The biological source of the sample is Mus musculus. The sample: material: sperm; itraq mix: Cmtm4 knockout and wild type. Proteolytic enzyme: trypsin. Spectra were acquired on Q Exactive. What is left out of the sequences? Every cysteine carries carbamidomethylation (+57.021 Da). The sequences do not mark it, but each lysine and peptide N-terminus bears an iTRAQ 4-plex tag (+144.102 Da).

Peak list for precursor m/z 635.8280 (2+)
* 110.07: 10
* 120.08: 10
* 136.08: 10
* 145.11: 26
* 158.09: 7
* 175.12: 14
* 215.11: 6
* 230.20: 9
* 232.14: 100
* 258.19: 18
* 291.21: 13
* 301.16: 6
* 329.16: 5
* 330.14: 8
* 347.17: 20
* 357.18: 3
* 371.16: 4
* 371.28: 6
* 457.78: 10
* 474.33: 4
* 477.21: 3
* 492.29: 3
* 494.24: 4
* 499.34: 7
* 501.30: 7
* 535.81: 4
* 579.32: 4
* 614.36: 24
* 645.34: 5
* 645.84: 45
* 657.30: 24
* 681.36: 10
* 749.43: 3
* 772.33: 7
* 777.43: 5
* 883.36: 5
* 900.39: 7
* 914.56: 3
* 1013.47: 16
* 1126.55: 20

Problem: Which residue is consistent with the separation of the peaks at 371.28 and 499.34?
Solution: Gap 128.06: glutamine (Q), residue mass 128.06.

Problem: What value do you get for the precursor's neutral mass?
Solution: With 1.00728 as the proton mass, (m/z − 1.00728) × 2 = 1269.641 Da.

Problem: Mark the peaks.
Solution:
| m/z | ion |
|---|---|
| 120.08 | immonium F |
| 136.08 | immonium Y |
| 145.11 | intact tag |
| 158.09 | y1-NH3 |
| 175.12 | y1 |
| 215.11 | y2-NH3 |
| 230.20 | a1 |
| 232.14 | y2 |
| 258.19 | b1 |
| 329.16 | y5^2 |
| 330.14 | y3-NH3 |
| 347.17 | y3 |
| 357.18 | internal LQD |
| 371.28 | b2 |
| 477.21 | y4-NH3 |
| 494.24 | y4 |
| 499.34 | b3 |
| 614.36 | b4 |
| 657.30 | y5 |
| 749.43 | a5 |
| 772.33 | y6 |
| 777.43 | b5 |
| 883.36 | y7-NH3 |
| 900.39 | y7 |
| 1013.47 | y8 |

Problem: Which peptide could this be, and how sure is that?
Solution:
- LLQDYFN[+0.9840]GR (near certain, 99%)

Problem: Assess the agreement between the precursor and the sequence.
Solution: Error in ppm: -4.8 (calculated m/z 635.8310).

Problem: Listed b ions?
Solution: b1, b2, b3, b4 and b5.

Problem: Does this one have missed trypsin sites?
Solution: None present.